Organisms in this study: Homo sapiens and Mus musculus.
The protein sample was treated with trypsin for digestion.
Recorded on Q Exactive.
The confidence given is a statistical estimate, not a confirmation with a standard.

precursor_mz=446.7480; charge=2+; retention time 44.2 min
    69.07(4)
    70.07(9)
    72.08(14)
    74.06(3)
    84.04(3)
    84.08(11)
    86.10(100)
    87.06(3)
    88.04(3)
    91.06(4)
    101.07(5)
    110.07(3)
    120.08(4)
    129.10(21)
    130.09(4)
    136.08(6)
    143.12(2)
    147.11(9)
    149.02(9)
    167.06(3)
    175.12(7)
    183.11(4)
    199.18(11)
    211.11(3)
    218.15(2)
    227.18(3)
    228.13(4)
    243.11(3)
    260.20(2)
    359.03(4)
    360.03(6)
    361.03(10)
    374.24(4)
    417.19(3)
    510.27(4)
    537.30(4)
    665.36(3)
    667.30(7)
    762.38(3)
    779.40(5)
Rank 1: INQYNLK (99%)
Chemical formula: C40H65N11O12
Bonds covered: 6 of 6
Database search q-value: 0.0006
From protein: TBC1 domain family member 8 (TBC1D8, O95759)
Neutral mass: 891.481 Da
Stretches of unproven order: none
Ion assignments: imm(Q-NH3) (84.04), imm(K-NH3) (84.08), imm(L/I) (86.10), imm(N) (87.06), imm(Q) (101.07), y1-H2O (129.10), y1-NH3 (130.09), imm(Y) (136.08), y1 (147.11), b2-NH3 (211.11), b2 (228.13), internal-NQ (243.11), y2 (260.20), y3 (374.24), y4 (537.30), y5 (665.36), y6-NH3 (762.38), y6 (779.40)